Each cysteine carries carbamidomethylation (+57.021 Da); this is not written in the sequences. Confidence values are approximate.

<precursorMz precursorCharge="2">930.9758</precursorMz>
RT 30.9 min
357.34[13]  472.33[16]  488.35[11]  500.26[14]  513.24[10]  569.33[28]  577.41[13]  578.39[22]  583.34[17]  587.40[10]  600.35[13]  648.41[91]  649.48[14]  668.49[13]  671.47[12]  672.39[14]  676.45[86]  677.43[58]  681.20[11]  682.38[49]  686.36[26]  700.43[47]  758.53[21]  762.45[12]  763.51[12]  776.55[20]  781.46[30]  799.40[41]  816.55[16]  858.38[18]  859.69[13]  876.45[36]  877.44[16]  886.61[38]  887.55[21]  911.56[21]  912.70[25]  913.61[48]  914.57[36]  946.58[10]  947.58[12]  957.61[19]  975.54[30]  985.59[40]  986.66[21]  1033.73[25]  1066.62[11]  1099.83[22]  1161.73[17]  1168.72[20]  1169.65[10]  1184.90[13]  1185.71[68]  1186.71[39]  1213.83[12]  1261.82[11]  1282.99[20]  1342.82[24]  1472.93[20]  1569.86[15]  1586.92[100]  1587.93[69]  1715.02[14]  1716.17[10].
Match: YRISGVPIVNNEEDQK
Match confidence: almost certain, 99%
PTMs: none | Calculated mass: 1859.9377 Da | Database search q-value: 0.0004 | Species: Bacillus subtilis | Precursor neutral mass: 1859.937 Da | Order not shown by the fragments: Y1-S4, P7-I8, E13-D14
Matched peaks:
1586.92 b14
648.41 y5
676.45 b6
1587.93 b14 isotope
1185.71 y10
985.59 b9
1186.71 y10 isotope
886.61 b8
876.45 y7
975.54 y8
1342.82 b12
1099.83 b10
986.66 b9 isotope
887.55 b8 isotope
957.61 y8-H2O or a9
877.44 y7 isotope
1569.86 b14-NH3
649.48 y5 isotope
1715.02 b15
577.41 b5
762.45 y6
671.47 y12²⁺
1213.83 b11
488.35 y8²⁺
1716.17 b15 isotope

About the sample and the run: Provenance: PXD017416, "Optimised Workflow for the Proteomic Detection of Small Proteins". Source species: Bacillus subtilis subsp. subtilis str. 168. Recorded for this sample: strain: 168 trp+; material: cells (intracellular proteins); extract: Lys-C digest; method: LTQ Orbitrap Elite, CID. The peptide ions were fragmented by CID. MS2 resolution: low (0.5 m/z tolerance).